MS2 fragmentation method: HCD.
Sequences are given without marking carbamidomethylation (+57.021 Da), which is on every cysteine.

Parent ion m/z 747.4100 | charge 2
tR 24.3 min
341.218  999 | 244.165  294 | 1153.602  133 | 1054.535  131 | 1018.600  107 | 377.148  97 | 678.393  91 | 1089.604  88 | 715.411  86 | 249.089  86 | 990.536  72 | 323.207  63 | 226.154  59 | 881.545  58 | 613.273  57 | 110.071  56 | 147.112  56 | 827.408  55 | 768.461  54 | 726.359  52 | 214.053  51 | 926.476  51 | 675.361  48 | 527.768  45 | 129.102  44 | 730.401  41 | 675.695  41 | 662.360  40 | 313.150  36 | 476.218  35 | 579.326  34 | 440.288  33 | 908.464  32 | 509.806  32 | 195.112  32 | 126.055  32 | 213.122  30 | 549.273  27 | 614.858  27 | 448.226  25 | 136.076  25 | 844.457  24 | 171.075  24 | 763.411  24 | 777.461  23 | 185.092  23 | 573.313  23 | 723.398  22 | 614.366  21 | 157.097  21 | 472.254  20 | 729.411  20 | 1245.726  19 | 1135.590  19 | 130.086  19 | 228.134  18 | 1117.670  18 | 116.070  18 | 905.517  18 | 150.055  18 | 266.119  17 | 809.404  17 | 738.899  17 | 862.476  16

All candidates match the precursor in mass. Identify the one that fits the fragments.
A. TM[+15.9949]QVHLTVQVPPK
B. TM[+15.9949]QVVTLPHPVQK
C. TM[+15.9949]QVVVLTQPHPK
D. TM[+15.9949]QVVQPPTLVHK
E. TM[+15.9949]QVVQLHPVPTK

Answer: A
Matched ions (b and y): 20 for A, 8 for B, 9 for C, 8 for D and 9 for E.

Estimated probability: 0.99
Fragment annotation:
110.071  immonium H
129.102  y1-H2O+
130.086  y1-NH3+
147.112  y1+
185.092  b2-CH4SO+
195.112  int(PP)
226.154  y2-H2O+
228.134  int(QV)
244.165  y2+
249.089  b2+
313.150  b3-CH4SO+
323.207  y3-H2O+
341.218  y3+
377.148  b3+
440.288  y4+
476.218  b4+
509.806  y9++
527.768  b9++
549.273  b5-CH4SO+
613.273  b5+
614.366  y11-H2O++
614.858  y11-NH3++
662.360  b6-CH4SO+
715.411  precursor-CH4SO++
726.359  b6+
738.899  precursor-NH3++
763.411  b7-CH4SO+
768.461  y7+
809.404  b7-H2O+
827.408  b7+
862.476  b8-CH4SO+
881.545  y8+
908.464  b8-H2O+
926.476  b8+
990.536  b9-CH4SO+
1018.600  y9+
1054.535  b9+
1089.604  b10-CH4SO+
1117.670  y10+
1135.590  b10-H2O+
1153.602  b10+
1245.726  y11+